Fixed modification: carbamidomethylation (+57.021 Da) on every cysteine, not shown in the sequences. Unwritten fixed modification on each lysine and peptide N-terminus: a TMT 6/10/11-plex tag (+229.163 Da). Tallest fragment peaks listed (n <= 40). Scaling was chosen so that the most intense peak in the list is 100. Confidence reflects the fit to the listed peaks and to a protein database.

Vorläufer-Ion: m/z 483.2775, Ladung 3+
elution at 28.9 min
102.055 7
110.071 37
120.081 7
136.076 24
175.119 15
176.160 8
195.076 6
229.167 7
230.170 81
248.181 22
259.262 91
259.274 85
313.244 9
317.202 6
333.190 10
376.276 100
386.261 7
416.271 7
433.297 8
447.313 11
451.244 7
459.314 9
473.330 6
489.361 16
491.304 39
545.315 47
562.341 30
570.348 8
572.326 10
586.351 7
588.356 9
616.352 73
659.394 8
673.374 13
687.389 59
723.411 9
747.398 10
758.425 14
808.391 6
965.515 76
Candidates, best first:
#1 SVEAAAQADK - 0.99
Elemental formula: C56[13C]8H108N14[15N]2O21; Matched intensity: 49%; Bonds covered: 9 of 9; Protein's organism: Bacillus subtilis; Measured neutral mass: 1446.811 Da; Order taken from the database: none
Fragment annotation:
102.06 imm E
230.17 cleaved tag
317.20 b_1
376.28 y_1
416.27 b_2
491.30 y_2
545.32 b_3
562.34 y_3
588.36 a_4
616.35 b_4
659.39 a_5
673.37 y_4-NH3
687.39 b_5
758.43 b_6

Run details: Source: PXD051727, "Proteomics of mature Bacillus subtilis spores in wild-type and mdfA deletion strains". The origin of the sample is Bacillus subtilis PY79. Conditions of this sample: strain: PY79; material: mature spores; extract: high pH reversed-phase peptide fraction; fraction: 2. enzyme=trypsin. The instrument in this experiment was Orbitrap Fusion.